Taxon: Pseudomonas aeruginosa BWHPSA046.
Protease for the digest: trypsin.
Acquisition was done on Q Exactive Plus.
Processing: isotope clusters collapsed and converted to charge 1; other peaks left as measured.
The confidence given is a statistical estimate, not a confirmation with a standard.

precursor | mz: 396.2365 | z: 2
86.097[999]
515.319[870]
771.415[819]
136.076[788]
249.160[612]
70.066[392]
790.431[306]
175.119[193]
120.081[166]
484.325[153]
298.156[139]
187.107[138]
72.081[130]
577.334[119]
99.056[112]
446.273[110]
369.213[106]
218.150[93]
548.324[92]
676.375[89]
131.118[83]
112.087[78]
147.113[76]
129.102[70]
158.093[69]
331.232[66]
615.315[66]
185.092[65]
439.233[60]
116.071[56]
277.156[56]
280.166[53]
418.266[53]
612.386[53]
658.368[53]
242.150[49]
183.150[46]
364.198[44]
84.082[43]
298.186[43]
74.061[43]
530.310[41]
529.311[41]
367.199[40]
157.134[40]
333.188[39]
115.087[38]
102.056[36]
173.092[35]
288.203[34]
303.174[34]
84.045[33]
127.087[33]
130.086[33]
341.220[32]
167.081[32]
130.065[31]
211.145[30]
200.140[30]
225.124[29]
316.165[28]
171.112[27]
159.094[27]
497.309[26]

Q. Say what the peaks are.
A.
y1 147.113
y2 218.150
y3 331.232
y4 418.266
y5 515.319
b2 277.156
y1-H2O 129.102
y1-NH3 130.086
y2-H2O 200.140
y5-H2O 497.309
a2 249.160
internal PS-H2O 167.081
internal LP-CO 183.150
internal PS 185.092
internal LP 211.145
internal PSLA 369.213
immonium P 70.066
immonium K-NH3 84.082
immonium L/I 86.097
immonium Y 136.076

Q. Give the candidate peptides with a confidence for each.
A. YLPSLAK
Est. probability: 95%

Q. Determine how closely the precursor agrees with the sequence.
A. The theoretical m/z is 396.2367, which gives an error of -0.6 ppm.

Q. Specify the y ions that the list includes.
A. y1, y2, y3, y4 and y5.

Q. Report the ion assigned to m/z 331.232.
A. The ion y3 accounts for m/z 331.232: the last 3 residues (LAK), charge 1+.

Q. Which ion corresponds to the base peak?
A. Peak m/z 86.097 -> immonium L/I: the immonium ion of leucine or isoleucine.